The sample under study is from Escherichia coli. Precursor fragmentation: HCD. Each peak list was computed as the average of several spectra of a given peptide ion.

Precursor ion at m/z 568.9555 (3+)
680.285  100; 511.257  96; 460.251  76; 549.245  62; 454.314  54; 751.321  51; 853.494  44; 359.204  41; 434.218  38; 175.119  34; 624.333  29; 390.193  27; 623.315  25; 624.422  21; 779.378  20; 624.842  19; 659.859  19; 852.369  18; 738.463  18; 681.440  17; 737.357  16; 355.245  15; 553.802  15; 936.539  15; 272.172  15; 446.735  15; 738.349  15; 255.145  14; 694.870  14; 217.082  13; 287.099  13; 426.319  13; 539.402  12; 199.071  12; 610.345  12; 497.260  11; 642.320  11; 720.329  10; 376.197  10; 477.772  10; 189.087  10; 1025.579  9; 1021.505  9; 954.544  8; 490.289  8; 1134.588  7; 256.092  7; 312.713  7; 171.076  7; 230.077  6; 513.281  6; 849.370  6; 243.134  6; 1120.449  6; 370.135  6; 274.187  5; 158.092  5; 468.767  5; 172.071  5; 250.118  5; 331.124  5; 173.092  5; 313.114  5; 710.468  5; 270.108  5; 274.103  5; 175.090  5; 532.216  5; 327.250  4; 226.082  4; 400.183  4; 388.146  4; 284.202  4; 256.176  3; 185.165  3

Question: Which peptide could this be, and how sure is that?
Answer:
#1 RVVVLGGGDTAMDC[Carbamidomethyl]VR - 0.99

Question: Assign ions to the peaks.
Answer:
y_1-NH3+ 158.092
int. GGG 172.071
int. TA 173.092
y_1+ 175.119
int. DT-CO 189.087
int. DT-H2O 199.071
int. DT 217.082
int. GGD 230.077
int. GDT-H2O 256.092
b_2+ 256.176
int. GDT 274.103
y_2+ 274.187
b_5++ 284.202
int. GGGD 287.099
b_6++ 312.713
a_3+ 327.250
int. GGDT 331.124
b_3+ 355.245
a_4+ 426.319
y_3+ 434.218
b_4+ 454.314
b_10-H2O++ 468.767
b_10++ 477.772
y_4-NH3+ 532.216
y_4+ 549.245
b_6+ 624.422
y_5+ 680.285
b_7+ 681.440
a_8+ 710.468
b_8+ 738.463
y_6+ 751.321
y_7+ 852.369
b_9+ 853.494
b_10+ 954.544
b_11+ 1025.579
y_11-H2O+ 1120.449